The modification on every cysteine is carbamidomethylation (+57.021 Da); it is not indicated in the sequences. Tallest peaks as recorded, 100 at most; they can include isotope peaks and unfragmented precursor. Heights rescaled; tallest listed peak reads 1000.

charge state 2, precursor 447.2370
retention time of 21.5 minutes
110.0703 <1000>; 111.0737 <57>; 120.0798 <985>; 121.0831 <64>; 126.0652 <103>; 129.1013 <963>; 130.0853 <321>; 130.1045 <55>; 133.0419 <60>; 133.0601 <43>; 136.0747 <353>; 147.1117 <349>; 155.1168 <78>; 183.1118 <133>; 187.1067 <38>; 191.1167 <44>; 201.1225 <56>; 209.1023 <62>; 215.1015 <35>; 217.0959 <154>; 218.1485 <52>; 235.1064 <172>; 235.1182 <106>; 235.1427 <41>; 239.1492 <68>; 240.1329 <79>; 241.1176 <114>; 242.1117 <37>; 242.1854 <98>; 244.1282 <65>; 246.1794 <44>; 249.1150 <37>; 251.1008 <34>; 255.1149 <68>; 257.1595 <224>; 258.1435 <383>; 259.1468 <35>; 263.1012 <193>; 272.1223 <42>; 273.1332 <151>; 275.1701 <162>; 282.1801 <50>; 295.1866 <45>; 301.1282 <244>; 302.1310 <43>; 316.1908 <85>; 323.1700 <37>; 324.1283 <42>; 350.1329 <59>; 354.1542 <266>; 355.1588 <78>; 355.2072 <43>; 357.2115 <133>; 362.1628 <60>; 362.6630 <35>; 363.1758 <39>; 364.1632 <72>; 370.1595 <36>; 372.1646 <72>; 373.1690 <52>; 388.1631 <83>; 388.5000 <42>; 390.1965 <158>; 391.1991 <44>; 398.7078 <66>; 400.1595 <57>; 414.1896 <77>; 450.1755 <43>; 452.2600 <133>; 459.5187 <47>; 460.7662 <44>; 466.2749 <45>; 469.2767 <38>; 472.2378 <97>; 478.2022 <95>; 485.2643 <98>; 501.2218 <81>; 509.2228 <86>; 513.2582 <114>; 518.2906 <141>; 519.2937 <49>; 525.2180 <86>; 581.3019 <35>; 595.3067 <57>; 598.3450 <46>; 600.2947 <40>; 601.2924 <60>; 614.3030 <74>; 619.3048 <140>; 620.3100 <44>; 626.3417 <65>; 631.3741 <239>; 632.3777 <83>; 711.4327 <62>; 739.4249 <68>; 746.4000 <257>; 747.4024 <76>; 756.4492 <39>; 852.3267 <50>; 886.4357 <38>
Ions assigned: 120.0798 -> imm. F; 121.0831 -> imm. F 13C; 129.1013 -> y1-18; 130.0853 -> y1-17; 130.1045 -> y1-18 13C; 147.1117 -> y1; 235.1064 -> a2; 244.1282 -> b4-17(2+); 257.1595 -> y2-18; 258.1435 -> y2-17; 259.1468 -> y2-17 13C; 263.1012 -> b2; 275.1701 -> y2; 316.1908 -> y5(2+); 357.2115 -> int. DLK; 390.1965 -> y3; 391.1991 -> y3 13C; 472.2378 -> int. DLKD; 518.2906 -> y4; 519.2937 -> y4 13C; 601.2924 -> b5-18; 619.3048 -> b5; 620.3100 -> b5 13C; 631.3741 -> y5; 632.3777 -> y5 13C; 746.4000 -> y6; 747.4024 -> y6 13C
Hits:
1) FDLKDQK	confident, 99%
Modified residues: none
Monoisotopic mass: 892.4654 Da
Intensity explained: 47%
Bond coverage: 6 of 6
From protein: Glutamine cyclotransferase (Fjoh_4569, A5FB48)
Organism: Flavobacterium johnsoniae

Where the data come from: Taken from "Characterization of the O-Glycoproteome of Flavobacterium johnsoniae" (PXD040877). The sample under study is from Flavobacterium johnsoniae UW101. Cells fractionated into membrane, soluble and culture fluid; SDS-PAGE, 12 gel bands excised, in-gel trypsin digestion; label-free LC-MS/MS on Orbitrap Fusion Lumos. Sample conditions: strain: UW101; material: soluble fraction; extract: SDS-PAGE gel bands, trypsin digest. Digested with trypsin. MS instrument: Orbitrap Fusion Lumos.